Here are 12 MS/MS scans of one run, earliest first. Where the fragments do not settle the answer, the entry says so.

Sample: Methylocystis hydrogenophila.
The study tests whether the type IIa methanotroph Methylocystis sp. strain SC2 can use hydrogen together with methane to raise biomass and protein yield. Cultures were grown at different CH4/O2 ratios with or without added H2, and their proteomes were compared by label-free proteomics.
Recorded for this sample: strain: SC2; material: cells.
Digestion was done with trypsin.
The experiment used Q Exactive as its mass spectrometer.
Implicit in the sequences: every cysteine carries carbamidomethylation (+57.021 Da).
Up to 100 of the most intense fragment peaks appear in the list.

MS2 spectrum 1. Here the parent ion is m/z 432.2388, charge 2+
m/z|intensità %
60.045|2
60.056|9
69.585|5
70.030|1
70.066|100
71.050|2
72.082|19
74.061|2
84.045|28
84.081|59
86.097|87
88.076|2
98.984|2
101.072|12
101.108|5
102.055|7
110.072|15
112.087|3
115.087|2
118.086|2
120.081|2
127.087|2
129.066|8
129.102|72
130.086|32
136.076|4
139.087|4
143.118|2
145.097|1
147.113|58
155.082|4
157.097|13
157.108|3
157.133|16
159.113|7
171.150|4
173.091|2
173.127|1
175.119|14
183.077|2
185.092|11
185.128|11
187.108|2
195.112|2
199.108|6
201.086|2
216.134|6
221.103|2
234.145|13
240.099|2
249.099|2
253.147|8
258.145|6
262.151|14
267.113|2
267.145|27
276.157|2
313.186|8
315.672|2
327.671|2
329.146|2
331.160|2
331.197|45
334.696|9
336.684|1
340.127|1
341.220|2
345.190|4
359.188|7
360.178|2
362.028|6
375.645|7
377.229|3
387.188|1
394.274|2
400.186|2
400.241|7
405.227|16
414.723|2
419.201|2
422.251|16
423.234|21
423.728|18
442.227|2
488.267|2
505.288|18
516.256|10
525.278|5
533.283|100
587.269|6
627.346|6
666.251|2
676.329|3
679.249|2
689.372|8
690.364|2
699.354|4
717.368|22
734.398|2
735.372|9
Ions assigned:
60.045 → S immonium
70.066 → P immonium
74.061 → T immonium
84.045 → Q-17 immonium
84.081 → K-17 immonium
101.072 → Q immonium
101.108 → K immonium
112.087 → R-17 immonium
120.081 → F immonium
129.102 → y1-18
130.086 → y1-17
147.113 → y1
157.097 → internal-PS-28
185.092 → internal-PS
216.134 → y2-18
234.145 → y2
267.145 → b4^2+
313.186 → y3-18
315.672 → b5^2+
331.197 → y3
359.188 → b6^2+
377.229 → a3
405.227 → b3
423.234 → precursor-18^2+
423.728 → precursor-17^2+
442.227 → y4-17
505.288 → a4
516.256 → b4-17
533.283 → b4
689.372 → a6
699.354 → b6-18
717.368 → b6
ID: RTFQPSK
Confidence in the match: more likely than not

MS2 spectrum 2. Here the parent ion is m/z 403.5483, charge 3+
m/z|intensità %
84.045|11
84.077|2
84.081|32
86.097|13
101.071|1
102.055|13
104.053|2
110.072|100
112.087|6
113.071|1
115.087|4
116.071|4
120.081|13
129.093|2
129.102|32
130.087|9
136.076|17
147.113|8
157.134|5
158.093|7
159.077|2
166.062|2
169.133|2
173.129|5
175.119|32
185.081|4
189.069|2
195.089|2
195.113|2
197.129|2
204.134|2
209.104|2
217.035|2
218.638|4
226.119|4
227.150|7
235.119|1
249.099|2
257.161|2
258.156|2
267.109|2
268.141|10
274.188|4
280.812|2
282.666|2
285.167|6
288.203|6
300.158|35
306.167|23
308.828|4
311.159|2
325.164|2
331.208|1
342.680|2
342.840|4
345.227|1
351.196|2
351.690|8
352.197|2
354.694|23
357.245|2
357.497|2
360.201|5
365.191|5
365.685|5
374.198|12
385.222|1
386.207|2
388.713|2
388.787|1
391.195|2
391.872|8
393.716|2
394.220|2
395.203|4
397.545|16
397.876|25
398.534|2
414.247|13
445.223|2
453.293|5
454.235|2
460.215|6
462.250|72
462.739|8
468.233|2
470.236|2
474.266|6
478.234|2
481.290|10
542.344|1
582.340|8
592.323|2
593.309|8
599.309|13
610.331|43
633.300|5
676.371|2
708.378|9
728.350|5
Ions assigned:
84.045 → E-18 immonium
101.071 → a1
102.055 → E immonium
104.053 → M immonium
110.072 → H immonium
112.087 → R-17 immonium
158.093 → y1-17
169.133 → internal-PV-28
175.119 → y1
189.069 → internal-GM
195.089 → internal-HG
197.129 → internal-PV
249.099 → internal-EH-18
257.161 → y2-17
267.109 → internal-EH
268.141 → b2-17
274.188 → y2
285.167 → b2
300.158 → y5^2+
308.828 → y8^3+
365.191 → b3-17
365.685 → b6-17^2+
374.198 → b6^2+
397.545 → precursor-18^3+
397.876 → precursor-17^3+
445.223 → y4-17
453.293 → a4
462.250 → y4
462.739 → y8^2+
468.233 → b8^2+
481.290 → b4
582.340 → a5
592.323 → b5-18
593.309 → b5-17
599.309 → y5
610.331 → b5
728.350 → y6
ID: QRPVEHGMVR
Confidence in the match: almost certain
Modifications: none | Formula: C50H85N19O14S | Bonds covered: 6 of 9 | Residues whose order the peaks leave open: Q1-R2, P3-V4, G7-M8

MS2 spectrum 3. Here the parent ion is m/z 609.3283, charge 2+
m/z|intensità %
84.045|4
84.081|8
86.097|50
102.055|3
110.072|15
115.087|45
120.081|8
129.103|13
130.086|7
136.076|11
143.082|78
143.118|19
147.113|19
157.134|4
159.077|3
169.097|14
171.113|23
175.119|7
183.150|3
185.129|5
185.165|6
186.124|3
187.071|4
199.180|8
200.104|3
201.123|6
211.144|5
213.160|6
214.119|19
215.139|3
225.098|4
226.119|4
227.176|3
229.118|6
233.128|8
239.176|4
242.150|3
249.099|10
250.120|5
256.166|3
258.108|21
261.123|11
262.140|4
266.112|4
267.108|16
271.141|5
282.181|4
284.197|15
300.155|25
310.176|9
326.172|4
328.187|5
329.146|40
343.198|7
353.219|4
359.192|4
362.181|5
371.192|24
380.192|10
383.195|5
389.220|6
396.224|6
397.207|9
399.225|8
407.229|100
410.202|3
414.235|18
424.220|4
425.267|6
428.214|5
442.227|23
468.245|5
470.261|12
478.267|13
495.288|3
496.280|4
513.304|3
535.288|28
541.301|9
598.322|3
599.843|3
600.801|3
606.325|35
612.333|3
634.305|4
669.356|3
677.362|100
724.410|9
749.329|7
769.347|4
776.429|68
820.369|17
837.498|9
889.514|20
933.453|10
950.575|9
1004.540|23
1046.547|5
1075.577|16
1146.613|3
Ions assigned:
84.081 → K-17 immonium
86.097 → L/I immonium
115.087 → a2
129.103 → y1-18
130.086 → y1-17
136.076 → Y immonium
143.082 → b2
143.118 → internal-VA-28
147.113 → y1
159.077 → internal-AD-28
169.097 → internal-AP
171.113 → internal-VA
185.165 → internal-LV-28
186.124 → a3
187.071 → internal-AD
200.104 → internal-AAG
201.123 → internal-DL-28
213.160 → internal-LV
214.119 → b3
226.119 → internal-GAP
229.118 → internal-DL
233.128 → internal-PY-28
242.150 → internal-VAA
258.108 → internal-AAD
261.123 → internal-PY
271.141 → internal-AAGA
284.197 → internal-LVA
300.155 → internal-ADL
310.176 → y2
328.187 → internal-DLV
329.146 → b4
371.192 → internal-AADL
389.220 → y3-18
399.225 → internal-ADLV
407.229 → y3
414.235 → a5
424.220 → b5-18
442.227 → b5
478.267 → y4
513.304 → a6
535.288 → y5
541.301 → b6
606.325 → y6
612.333 → b7
677.362 → y7
776.429 → y8
889.514 → y9
1004.540 → y10
1075.577 → y11
1146.613 → y12
ID: AAADLVAAGAPYK
Confidence in the match: almost certain
Modifications: none | Formula: C55H88N14O17 | Bonds covered: 12 of 12 | Residues whose order the peaks leave open: none

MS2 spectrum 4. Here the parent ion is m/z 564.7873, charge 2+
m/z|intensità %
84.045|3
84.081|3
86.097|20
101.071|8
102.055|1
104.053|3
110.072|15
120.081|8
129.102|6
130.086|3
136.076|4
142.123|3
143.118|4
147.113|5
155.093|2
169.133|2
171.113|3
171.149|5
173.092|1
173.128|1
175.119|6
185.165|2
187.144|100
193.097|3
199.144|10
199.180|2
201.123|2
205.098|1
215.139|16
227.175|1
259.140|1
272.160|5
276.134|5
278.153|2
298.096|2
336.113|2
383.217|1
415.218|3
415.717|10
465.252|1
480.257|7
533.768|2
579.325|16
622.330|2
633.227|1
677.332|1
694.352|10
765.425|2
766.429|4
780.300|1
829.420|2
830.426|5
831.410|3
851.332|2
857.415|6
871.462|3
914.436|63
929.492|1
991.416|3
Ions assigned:
86.097 → L/I immonium
120.081 → F immonium
136.076 → Y immonium
143.118 → internal-IG-28
171.113 → internal-IG
175.119 → y1
187.144 → a2
205.098 → internal-GF
215.139 → b2
259.140 → y2-17
272.160 → b3
480.257 → y4
579.325 → y5
677.332 → y6-17
694.352 → y6
857.415 → y7
914.436 → y8
ID: TIGYDVGFTR
Confidence in the match: almost certain
Modifications: none | Formula: C51H77N13O16 | Bonds covered: 6 of 9 | Residues whose order the peaks leave open: T1-I2, G7-T9
Probable co-eluting peptide: HCFGMFAMK (2+, m/z 564.74): y1 147.113, y2 278.153, b2 298.096, b5 633.227, b6 780.300, b7 851.332, y8 991.416

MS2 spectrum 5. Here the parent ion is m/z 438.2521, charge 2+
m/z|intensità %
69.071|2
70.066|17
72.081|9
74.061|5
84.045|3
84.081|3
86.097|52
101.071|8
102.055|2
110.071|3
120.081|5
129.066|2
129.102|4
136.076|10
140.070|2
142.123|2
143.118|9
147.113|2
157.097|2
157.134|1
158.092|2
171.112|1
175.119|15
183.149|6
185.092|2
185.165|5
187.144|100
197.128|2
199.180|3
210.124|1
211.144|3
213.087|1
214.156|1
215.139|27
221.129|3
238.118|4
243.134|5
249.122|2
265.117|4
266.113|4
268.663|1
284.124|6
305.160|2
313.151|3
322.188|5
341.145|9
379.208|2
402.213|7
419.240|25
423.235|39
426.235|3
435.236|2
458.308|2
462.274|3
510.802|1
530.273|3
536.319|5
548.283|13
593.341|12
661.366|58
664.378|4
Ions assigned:
70.066 → P immonium
74.061 → a1
84.045 → E-18 immonium
86.097 → L/I immonium
102.055 → E immonium
120.081 → F immonium
158.092 → y1-17
175.119 → y1
187.144 → a2
197.128 → b2-18
215.139 → b2
243.134 → internal-IE
305.160 → y2-17
322.188 → y2
402.213 → y3-17
419.240 → y3
530.273 → y4-18
548.283 → y4
661.366 → y5
ID: TIIEPFR
Confidence in the match: almost certain
Modifications: none | Formula: C41H66N10O11 | Bonds covered: 5 of 6 | Residues whose order the peaks leave open: T1-I2

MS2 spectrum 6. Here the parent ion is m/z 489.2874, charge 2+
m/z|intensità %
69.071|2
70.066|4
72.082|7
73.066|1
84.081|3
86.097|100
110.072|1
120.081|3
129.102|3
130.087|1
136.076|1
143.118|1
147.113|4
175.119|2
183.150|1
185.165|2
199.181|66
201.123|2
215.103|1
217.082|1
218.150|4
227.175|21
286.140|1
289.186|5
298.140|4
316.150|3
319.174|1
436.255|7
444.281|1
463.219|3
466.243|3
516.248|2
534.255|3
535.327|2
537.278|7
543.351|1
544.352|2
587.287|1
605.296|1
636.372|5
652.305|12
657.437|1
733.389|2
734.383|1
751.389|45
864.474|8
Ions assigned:
72.082 → V immonium
84.081 → K-17 immonium
86.097 → L/I immonium
120.081 → F immonium
129.102 → y1-18
130.087 → y1-17
147.113 → y1
199.181 → a2
201.123 → y2-17
217.082 → internal-DT
218.150 → y2
227.175 → b2
289.186 → y3
298.140 → internal-DTV-18
316.150 → internal-DTV
436.255 → y4
463.219 → internal-DTVF
535.327 → y5
636.372 → y6
733.389 → y7-18
ID: LIDTVFAAK
Confidence in the match: almost certain
Modifications: none | Formula: C46H76N10O13 | Bonds covered: 7 of 8 | Residues whose order the peaks leave open: none

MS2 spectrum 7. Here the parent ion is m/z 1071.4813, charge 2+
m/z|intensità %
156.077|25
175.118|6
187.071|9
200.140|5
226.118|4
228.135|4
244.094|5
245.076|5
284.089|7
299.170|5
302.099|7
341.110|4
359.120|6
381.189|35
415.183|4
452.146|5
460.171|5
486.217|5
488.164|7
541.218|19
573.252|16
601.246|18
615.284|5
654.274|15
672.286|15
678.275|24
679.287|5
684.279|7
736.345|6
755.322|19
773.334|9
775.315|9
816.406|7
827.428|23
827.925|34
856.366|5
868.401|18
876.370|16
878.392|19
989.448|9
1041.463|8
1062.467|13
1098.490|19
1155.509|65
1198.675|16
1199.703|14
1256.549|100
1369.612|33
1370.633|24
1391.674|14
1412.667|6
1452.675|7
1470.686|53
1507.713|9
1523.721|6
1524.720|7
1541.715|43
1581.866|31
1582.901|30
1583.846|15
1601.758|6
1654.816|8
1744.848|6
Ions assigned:
156.077 → y1
187.071 → b2
226.118 → internal-PQ
244.094 → b3
245.076 → internal-DE
284.089 → internal-EGD-18
302.099 → internal-EGD
341.110 → b4-18
359.120 → b4
381.189 → y3
415.183 → internal-GDEL
460.171 → a5
488.164 → b5
541.218 → y4
573.252 → a6
601.246 → b6
654.274 → b7-18
672.286 → b7
678.275 → y5
755.322 → b8-18
773.334 → b8
868.401 → b9-18
878.392 → y7
1041.463 → y8
1062.467 → precursor-18^2+
1098.490 → y9
1155.509 → y10
1256.549 → y11
1369.612 → y12
1452.675 → y13-18
1470.686 → y13
1523.721 → y14-18
1524.720 → y14-17
1541.715 → y14
1601.758 → b16
1654.816 → y15
ID: GEGDELATITGGYSLHCPQH
Confidence in the match: almost certain
Modifications: only the fixed ones | Formula: C90H136N26O33S | Bonds covered: 16 of 19 | Residues whose order the peaks leave open: G1-E2, S14-L15, P18-Q19

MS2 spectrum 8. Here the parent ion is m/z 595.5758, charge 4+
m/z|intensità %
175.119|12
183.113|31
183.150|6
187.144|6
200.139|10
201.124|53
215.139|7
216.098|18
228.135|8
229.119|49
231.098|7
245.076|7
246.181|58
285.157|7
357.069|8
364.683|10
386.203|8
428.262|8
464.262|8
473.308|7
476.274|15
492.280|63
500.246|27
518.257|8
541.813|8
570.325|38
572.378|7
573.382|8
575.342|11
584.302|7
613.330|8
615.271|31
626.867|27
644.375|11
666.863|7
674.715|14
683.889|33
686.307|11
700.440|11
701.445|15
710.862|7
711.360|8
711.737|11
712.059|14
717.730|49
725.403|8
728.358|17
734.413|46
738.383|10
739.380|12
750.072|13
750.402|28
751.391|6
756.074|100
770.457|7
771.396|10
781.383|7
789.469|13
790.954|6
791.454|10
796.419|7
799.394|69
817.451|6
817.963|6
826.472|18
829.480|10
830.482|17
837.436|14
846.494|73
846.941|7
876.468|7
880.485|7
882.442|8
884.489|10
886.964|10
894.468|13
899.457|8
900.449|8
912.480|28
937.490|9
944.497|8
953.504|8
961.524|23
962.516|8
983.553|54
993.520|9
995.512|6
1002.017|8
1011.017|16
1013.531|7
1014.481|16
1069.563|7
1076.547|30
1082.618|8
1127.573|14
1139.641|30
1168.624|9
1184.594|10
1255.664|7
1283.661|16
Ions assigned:
187.144 → internal-LT-28
200.139 → internal-NI-28
201.124 → a2
215.139 → internal-LT
216.098 → internal-TN
228.135 → internal-NI
229.119 → b2
231.098 → internal-TE
245.076 → internal-DE
246.181 → y2
285.157 → internal-NIG
364.683 → b6^2+
386.203 → internal-TNIG
476.274 → y4
492.280 → y9^2+
500.246 → internal-DEVR
541.813 → y10^2+
570.325 → y11^2+
575.342 → y5
613.330 → b5
626.867 → y12^2+
674.715 → y19^3+
683.889 → y13^2+
717.730 → y20^3+
725.403 → y14-18^2+
728.358 → b6
734.413 → y14^2+
756.074 → y21^3+
771.396 → a7
781.383 → b7-18
789.469 → y7
790.954 → y15^2+
791.454 → y15^2+ 13C
799.394 → b7
817.963 → y16-17^2+
826.472 → y16^2+
846.494 → y8
884.489 → a8
894.468 → b8-18
912.480 → b8
983.553 → y9
995.512 → b9-18
1013.531 → b9
1082.618 → y10
1127.573 → b10
1139.641 → y11
ID: LDEVRDALTNIGVHGLTVTEVK
Confidence in the match: almost certain
Modifications: none | Formula: C103H175N29O35 | Bonds covered: 17 of 21 | Residues whose order the peaks leave open: V4-R5, L16-T17, T19-E20, V21-K22
Probable co-eluting peptide: IDMEQVAALAK (2+, m/z 594.82): y5 473.308, y6 572.378, y7 700.440, y8 829.480

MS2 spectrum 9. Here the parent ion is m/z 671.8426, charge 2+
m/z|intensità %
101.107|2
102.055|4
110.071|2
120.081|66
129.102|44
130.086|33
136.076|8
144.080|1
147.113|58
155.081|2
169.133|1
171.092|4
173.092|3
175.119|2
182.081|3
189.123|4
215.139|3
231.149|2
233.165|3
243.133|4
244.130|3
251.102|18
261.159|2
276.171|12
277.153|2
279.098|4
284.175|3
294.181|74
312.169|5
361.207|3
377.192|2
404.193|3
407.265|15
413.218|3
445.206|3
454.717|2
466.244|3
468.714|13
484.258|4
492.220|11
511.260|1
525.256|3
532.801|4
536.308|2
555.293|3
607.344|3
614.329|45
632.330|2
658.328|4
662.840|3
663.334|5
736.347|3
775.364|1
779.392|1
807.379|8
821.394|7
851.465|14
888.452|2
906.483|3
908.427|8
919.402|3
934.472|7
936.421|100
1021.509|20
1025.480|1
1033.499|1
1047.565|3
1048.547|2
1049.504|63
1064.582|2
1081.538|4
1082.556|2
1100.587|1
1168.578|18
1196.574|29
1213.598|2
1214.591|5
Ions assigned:
101.107 → K immonium
102.055 → E immonium
120.081 → F immonium
129.102 → y1-18
130.086 → y1-17
136.076 → Y immonium
147.113 → y1
215.139 → internal-EI-28
233.165 → internal-IF-28
243.133 → internal-EI
251.102 → a2
261.159 → internal-IF
276.171 → y2-18
277.153 → y2-17
279.098 → b2
294.181 → y2
377.192 → internal-YGR
404.193 → b7^2+
407.265 → y3
445.206 → internal-PFAE
468.714 → b8^2+
492.220 → b4
525.256 → b9^2+
532.801 → y9^2+
536.308 → y4
607.344 → y5
614.329 → y10^2+
662.840 → precursor-18^2+
663.334 → precursor-17^2+
736.347 → b6
807.379 → b7
851.465 → y7
908.427 → a8
919.402 → b8-17
936.421 → b8
1021.509 → a9
1047.565 → y9-17
1049.504 → b9
1064.582 → y9
1168.578 → a10
1196.574 → b10
ID: DYGRPFAEIFK
Confidence in the match: almost certain
Modifications: none | Formula: C64H91N15O17 | Bonds covered: 8 of 10 | Residues whose order the peaks leave open: G3-R4, P5-F6

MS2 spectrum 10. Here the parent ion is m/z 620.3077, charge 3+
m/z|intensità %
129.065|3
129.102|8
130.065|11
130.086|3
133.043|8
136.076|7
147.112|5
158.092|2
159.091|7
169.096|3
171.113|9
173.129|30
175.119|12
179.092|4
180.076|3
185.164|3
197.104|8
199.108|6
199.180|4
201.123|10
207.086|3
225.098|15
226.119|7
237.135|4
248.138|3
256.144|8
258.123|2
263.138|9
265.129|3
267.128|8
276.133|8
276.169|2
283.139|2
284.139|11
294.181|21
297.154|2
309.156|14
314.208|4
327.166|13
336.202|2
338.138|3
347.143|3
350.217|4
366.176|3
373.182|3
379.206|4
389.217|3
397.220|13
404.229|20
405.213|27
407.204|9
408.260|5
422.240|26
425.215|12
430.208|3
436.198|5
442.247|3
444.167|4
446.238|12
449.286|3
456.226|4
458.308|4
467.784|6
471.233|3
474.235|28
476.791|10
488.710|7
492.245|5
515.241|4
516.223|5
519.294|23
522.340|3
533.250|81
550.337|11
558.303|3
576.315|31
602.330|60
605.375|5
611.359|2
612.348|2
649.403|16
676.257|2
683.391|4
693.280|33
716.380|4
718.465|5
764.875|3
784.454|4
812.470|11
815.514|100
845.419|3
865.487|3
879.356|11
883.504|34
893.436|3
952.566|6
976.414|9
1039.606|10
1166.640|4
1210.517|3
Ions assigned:
133.043 → C(cam) immonium
136.076 → Y immonium
158.092 → y1-17
159.091 → W immonium
173.129 → a2
175.119 → y1
201.123 → b2
258.123 → y4-18^2+
267.128 → y4^2+
314.208 → b3
336.202 → internal-VHV
338.138 → y5-18^2+
347.143 → y5^2+
350.217 → internal-IVH
436.198 → y3
444.167 → internal-PWC
449.286 → internal-IVHV
471.233 → internal-HVYA
488.710 → y7^2+
515.241 → y4-18
516.223 → y4-17
522.340 → a5
533.250 → y4
550.337 → b5
649.403 → b6
676.257 → y5-17
693.280 → y5
812.470 → b7
865.487 → b8-18
879.356 → y6
883.504 → b8
976.414 → y7
1166.640 → b10
1210.517 → y9
ID: SIIVHVYAPWCPTCR
Confidence in the match: almost certain
Modifications: only the fixed ones | Formula: C84H127N23O21S2 | Bonds covered: 11 of 14 | Residues whose order the peaks leave open: S1-I2, V4-H5, T13-C14

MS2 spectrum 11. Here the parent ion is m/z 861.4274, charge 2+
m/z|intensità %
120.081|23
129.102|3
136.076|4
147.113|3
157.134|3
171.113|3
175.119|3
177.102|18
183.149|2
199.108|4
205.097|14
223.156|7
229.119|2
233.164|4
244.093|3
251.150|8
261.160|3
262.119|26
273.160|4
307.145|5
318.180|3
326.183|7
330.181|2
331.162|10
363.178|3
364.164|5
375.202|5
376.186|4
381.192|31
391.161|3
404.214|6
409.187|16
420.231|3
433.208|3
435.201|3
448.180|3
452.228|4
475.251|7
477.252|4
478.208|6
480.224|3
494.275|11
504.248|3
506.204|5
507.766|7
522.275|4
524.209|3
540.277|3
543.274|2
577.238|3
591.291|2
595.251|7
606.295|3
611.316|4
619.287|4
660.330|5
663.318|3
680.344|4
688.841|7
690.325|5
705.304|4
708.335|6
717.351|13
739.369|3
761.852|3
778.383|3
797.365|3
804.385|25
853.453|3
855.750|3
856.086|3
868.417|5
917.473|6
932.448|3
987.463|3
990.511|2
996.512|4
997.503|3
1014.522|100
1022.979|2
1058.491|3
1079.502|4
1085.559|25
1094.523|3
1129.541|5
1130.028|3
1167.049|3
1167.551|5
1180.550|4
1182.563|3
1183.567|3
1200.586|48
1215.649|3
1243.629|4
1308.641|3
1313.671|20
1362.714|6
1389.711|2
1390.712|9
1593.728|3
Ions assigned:
120.081 → F immonium
129.102 → y1-18
147.113 → y1
177.102 → a2
205.097 → b2
229.119 → internal-ID
233.164 → internal-FI-28
261.160 → internal-FI
262.119 → b3
318.180 → internal-GFI
376.186 → internal-FID
381.192 → a4
404.214 → y4
409.187 → b4
433.208 → internal-GFID
475.251 → y5
494.275 → a5
507.766 → y11^2+
522.275 → b5
540.277 → internal-PISGGQ
619.287 → b6-18
660.330 → y7
680.344 → a7
690.325 → b7-18
708.335 → b7
717.351 → y8
804.385 → y9
917.473 → y10
996.512 → y11-18
997.503 → y11-17
1014.522 → y11
1085.559 → y12
1183.567 → y13-17
1200.586 → y13
1313.671 → y14
ID: GFGFIDAPISGGQAGAEK
Confidence in the match: almost certain
Modifications: none | Formula: C77H116N20O25 | Bonds covered: 13 of 17 | Residues whose order the peaks leave open: G1-F2, G12-Q13, G15-E17

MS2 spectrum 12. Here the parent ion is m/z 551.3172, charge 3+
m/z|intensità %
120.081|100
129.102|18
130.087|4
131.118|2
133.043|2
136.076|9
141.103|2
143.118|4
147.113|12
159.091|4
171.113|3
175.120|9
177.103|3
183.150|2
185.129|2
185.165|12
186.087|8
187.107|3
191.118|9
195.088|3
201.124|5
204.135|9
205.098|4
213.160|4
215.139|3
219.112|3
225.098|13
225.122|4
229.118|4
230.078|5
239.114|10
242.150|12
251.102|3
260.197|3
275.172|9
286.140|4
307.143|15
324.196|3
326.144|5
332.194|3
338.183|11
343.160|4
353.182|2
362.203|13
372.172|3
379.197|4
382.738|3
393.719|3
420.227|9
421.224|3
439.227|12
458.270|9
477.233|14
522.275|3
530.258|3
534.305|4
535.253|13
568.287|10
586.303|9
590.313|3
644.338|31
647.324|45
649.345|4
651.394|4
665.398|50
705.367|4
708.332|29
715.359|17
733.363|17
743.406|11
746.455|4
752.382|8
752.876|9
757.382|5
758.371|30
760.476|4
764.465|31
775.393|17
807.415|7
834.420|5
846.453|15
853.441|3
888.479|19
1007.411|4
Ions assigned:
129.102 → y1-18
130.087 → y1-17
147.113 → y1
187.107 → y2-17
204.135 → y2
239.114 → b2
275.172 → y3
286.140 → internal-GID
324.196 → b6-18^2+
326.144 → b3
338.183 → internal-HSL
362.203 → y4
379.197 → y8-18^2+
382.738 → b7^2+
421.224 → b4-18
439.227 → b4
477.233 → y5
534.305 → b5-18
590.313 → y6
665.398 → b6
746.455 → b7-18
757.382 → y8-18
758.371 → y8-17
764.465 → b7
775.393 → y8
888.479 → y9
ID: THSLLIVLQGIDSAGK
Confidence in the match: almost certain
Modifications: none | Formula: C73H126N20O23 | Bonds covered: 12 of 15 | Residues whose order the peaks leave open: T1-H2, Q9-G10